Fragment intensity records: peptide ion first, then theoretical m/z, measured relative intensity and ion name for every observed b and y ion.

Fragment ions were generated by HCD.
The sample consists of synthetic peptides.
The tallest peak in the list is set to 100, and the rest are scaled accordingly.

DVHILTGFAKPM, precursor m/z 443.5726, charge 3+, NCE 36
150.058; I=3 (y1) / 215.103; I=1 (b2) / 223.625; I=1 (y4 2+) /
247.111; I=100 (y2) / 297.159; I=11 (y5 2+) / 340.192; I=2 (b6 2+) /
352.162; I=70 (b3) / 375.206; I=13 (y3) / 446.243; I=27 (y4) /
465.246; I=37 (b4) / 578.330; I=11 (b5) / 593.312; I=5 (y5) /
650.333; I=7 (y6) / 736.399; I=3 (b7)

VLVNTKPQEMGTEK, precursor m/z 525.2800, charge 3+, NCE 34
147.113; I=15 (y1) / 213.160; I=30 (b2) / 276.155; I=5 (y2) /
283.136; I=2 (y5 2+) / 377.203; I=2 (y3) / 434.225; I=7 (y4) /
460.213; I=7 (y8 2+) / 524.261; I=9 (y9 2+) / 565.265; I=9 (y5) /
574.784; I=2 (y10 2+) / 631.806; I=17 (y11 2+) / 681.340; I=24 (y12 2+) /
694.308; I=7 (y6) / 737.882; I=6 (y13 2+) / 822.366; I=2 (y7) /
919.419; I=100 (y8) / 1047.514; I=7 (y9) / 1148.562; I=5 (y10)

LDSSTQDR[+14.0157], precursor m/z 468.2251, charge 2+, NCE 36
189.135; I=71 (y1) / 229.118; I=33 (b2) / 304.162; I=6 (y2) /
432.220; I=22 (y3) / 533.268; I=27 (y4) / 620.300; I=30 (y5) /
707.332; I=100 (y6) / 822.359; I=75 (y7)

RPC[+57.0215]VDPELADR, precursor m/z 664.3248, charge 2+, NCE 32
175.119; I=33 (y1) / 474.267; I=11 (y4) / 628.287; I=96 (b5) /
700.362; I=100 (y6) / 854.383; I=15 (b7) / 1153.531; I=15 (b10) /
1171.541; I=11 (y10)

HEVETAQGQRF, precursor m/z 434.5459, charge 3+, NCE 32
166.086; I=56 (y1) / 267.109; I=52 (b2) / 322.187; I=8 (y2) /
366.177; I=44 (b3) / 450.246; I=12 (y3) / 495.220; I=37 (b4) /
507.267; I=100 (y4) / 596.267; I=29 (b5) / 635.326; I=67 (y5) /
667.305; I=12 (b6) / 706.363; I=9 (y6)